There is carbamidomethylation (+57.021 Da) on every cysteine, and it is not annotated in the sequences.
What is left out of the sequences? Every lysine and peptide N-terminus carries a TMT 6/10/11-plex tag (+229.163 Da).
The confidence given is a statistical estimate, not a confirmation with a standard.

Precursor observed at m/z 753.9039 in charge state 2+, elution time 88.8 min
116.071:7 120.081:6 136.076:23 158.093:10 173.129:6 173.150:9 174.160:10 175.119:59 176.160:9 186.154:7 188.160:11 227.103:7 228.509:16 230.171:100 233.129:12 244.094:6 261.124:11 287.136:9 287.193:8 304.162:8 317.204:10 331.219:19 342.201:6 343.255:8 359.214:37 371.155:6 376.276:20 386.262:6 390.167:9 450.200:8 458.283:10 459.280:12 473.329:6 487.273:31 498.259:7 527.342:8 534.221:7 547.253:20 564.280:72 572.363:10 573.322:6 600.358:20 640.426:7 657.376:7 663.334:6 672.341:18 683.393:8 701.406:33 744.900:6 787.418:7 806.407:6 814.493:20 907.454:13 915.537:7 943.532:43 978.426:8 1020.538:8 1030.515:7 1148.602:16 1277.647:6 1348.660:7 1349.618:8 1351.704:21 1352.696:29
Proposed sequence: EQLTLEPYER
Assignment confidence: confident
Formula: C64[13C]4H108N15[15N]O22
Precursor error: +0.3 ppm
Explained intensity: 66%
Bond coverage: 8 of 9
Species: Saccharomyces cerevisiae
Neutral mass: 1505.793 Da
Residues whose order the peaks leave open: P7-Y8
Peak identities:
mz,ion
175.12,y1
304.16,y2
564.28,y4
806.41,y6
907.45,y7
1020.54,y8
1148.60,y9
359.21,b1
487.27,b2
600.36,b3
701.41,b4
814.49,b5
943.53,b6
158.09,y1-NH3
287.14,y2-NH3
450.20,y3-NH3
547.25,y4-NH3
683.39,b4-H2O
331.22,a1
459.28,a2
572.36,a3
915.54,a6
744.90,precursor-H2O++
227.10,internal EP
233.13,internal PY-CO
261.12,internal PY
390.17,internal EPY
136.08,imm Y
230.17,intact tag

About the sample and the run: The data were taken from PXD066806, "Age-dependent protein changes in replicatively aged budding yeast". Sample source (organism): Saccharomyces cerevisiae. Recorded for this sample: strain: BY4743 (diploid); material: isolated nuclei. Cleavage enzyme: trypsin. Tandem mass spectra were obtained on Q Exactive.